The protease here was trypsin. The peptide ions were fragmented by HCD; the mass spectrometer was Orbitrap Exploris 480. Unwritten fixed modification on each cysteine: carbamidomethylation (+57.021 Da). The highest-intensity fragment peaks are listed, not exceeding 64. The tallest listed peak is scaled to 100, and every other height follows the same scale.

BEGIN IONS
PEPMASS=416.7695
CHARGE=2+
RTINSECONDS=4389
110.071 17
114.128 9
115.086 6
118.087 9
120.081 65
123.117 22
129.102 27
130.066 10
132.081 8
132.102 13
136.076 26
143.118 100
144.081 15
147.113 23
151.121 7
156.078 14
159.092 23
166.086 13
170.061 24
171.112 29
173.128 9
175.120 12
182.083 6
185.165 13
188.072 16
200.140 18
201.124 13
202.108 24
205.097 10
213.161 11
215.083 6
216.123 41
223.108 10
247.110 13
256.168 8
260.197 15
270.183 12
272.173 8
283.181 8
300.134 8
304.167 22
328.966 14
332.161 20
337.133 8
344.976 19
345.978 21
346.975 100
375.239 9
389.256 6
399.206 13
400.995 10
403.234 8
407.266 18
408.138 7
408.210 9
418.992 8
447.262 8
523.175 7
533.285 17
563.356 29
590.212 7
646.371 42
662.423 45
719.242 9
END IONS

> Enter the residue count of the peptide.
It has 8 residues.

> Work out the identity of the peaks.
  147.11 y1 +K
  260.20 y2 +L
  407.27 y3 +F
  563.36 y5 +GV
  662.42 y6 +V
  171.11 b2 +AV
  270.18 b3 +V
  129.10 y1-18
  389.26 y3-18
  143.12 a2
  256.17 int(VVG)
  304.17 int(GVF)
  403.23 int(VGVF)
  120.08 F immonium

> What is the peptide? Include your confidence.
1. AVVGVFLK - very likely

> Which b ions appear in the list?
b2 and b3.

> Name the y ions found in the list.
y1, y2, y3, y5 and y6.

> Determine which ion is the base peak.
The ion at m/z 143.118 is a2, corresponding to the first 2 residues (AV), charge 1+, minus CO.

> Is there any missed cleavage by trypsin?
Missed cleavages: none.